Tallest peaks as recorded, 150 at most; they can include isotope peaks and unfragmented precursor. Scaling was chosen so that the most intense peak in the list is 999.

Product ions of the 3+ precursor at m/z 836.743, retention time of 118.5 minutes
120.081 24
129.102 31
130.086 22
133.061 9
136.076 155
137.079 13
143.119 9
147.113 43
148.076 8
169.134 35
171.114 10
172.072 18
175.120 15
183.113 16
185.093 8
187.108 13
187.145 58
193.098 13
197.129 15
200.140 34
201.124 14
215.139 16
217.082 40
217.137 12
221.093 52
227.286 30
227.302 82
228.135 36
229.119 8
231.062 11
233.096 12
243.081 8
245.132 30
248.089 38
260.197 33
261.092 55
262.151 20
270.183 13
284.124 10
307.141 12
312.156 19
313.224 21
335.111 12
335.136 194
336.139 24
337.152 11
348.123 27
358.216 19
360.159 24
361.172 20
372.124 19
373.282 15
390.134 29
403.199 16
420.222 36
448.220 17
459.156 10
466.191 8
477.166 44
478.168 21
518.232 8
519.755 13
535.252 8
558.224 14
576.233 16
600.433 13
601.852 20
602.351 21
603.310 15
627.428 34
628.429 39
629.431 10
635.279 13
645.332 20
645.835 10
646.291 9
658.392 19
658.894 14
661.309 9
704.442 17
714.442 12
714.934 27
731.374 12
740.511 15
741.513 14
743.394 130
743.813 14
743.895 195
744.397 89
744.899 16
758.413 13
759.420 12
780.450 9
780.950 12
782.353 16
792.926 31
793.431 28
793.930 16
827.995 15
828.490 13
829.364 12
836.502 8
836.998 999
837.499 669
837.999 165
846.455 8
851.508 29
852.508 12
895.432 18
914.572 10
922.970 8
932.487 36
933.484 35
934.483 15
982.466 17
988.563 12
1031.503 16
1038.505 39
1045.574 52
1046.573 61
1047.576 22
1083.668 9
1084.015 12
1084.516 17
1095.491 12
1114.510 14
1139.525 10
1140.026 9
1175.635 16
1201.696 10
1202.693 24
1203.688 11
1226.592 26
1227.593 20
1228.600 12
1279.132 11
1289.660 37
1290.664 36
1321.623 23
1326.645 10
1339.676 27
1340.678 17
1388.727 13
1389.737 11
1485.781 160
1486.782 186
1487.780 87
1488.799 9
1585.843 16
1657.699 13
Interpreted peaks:
147.113,y1 +K
260.197,y2 +L
373.282,y3 +L
187.145,y3²⁺
704.442,y6 +LSM
851.508,y7 +F
988.563,y8 +H
1289.660,y11 +DEG
645.332,y11²⁺
1388.727,y12 +V
1485.781,y13 +P
743.394,y13²⁺
792.926,y14²⁺ +V
922.970,y16²⁺ +ME
221.093,b2 +YG
335.136,b3 +N
448.220,b4 +L
535.252,b5 +S
829.364,b15²⁺
129.102,y1-H2O
130.086,y1-NH3
646.291,b6-H2O
193.098,a2
307.141,a3
420.222,a4
312.156,PVD internal
348.123,SEM internal
358.216,MLL internal
360.159,MEV internal
372.124,EME-H2O internal
390.134,EME internal
477.166,SEME internal
635.279,PVDEGH internal
120.081,immonium F
136.076,immonium Y
137.079,immonium Y 13C
336.139,b3 13C
478.168,SEME internal 13C
645.835,y11²⁺ 13C
743.895,y13²⁺ 13C
744.397,y13²⁺ 13C2
744.899,y13²⁺ 13C3
793.431,y14²⁺ 13C
793.930,y14²⁺ 13C2
852.508,y7 13C
1290.664,y11 13C
1389.737,y12 13C
1486.782,y13 13C
1487.780,y13 13C2
Best candidate: YGNLSEMEVPVDEGHFLSMLLK
Confidence: 99%
Alternatives: n/a
PTMs: none
Formula: C112H174N26O35S2
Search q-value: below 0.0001
From protein: S-adenosyl-L-methionine-dependent methyltransferases superfamily protein (At1g24735, F4IAT5)
Protein positions: 50-71
Protein's organism: Arabidopsis thaliana
Measured neutral mass: 2507.207 Da

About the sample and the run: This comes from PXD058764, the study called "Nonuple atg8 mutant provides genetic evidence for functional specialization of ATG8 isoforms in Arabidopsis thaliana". Sample source (organism): Arabidopsis thaliana. Sample details: strain: Col-0; material: seedlings, 7-day-old; extract: streptavidin pull-down of biotinylated proteins, on-bead trypsin digest. The proteins underwent trypsin digestion. Acquisition: HCD on Orbitrap Exploris 480.